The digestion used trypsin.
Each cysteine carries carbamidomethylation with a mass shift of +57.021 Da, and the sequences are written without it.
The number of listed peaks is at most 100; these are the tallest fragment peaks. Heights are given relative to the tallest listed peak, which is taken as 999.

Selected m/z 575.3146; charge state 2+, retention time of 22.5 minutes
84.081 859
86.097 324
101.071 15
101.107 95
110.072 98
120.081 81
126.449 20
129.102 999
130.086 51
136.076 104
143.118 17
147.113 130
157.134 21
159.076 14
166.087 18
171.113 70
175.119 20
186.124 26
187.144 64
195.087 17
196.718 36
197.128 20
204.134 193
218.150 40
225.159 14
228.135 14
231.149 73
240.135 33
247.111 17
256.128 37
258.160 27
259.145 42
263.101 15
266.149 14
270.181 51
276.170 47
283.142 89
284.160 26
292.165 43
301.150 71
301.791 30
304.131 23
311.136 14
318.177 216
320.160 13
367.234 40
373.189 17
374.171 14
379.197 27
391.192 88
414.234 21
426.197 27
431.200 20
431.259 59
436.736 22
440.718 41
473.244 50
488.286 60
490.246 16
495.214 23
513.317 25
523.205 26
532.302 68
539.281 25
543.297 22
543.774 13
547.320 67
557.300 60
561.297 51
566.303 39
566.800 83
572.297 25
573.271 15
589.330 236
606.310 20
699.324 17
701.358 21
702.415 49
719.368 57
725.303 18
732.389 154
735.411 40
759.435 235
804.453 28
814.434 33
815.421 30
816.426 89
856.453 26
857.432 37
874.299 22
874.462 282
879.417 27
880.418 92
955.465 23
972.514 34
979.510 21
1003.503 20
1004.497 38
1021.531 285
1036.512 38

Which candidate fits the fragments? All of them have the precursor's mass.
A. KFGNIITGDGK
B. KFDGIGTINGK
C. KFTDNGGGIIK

B - KFDGIGTINGK.

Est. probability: 99%
Fragment matches:
m/z 84.08: K-NH3 immonium
m/z 86.10: L/I immonium
m/z 101.11: a1
m/z 120.08: F immonium
m/z 129.10: y1-H2O
m/z 130.09: y1-NH3
m/z 143.12: internal GI-CO
m/z 147.11: y1
m/z 159.08: internal GT
m/z 171.11: internal GI
m/z 186.12: y2-H2O
m/z 204.13: y2
m/z 228.14: internal IN
m/z 258.16: b2-H2O
m/z 259.15: b2-NH3
m/z 263.10: internal FD
m/z 276.17: b2
m/z 301.15: y3-NH3
m/z 318.18: y3
m/z 373.19: b3-H2O
m/z 374.17: b3-NH3
m/z 414.23: y4-NH3
m/z 431.26: y4
m/z 543.30: b5-H2O
m/z 561.30: b5
m/z 566.80: precursor-NH3++
m/z 589.33: y6
m/z 701.36: b7-H2O
m/z 702.42: y7
m/z 719.37: b7
m/z 759.44: y8
m/z 815.42: b8-NH3
m/z 856.45: y9-H2O
m/z 857.43: y9-NH3
m/z 874.46: y9
m/z 1004.50: y10-NH3
m/z 1021.53: y10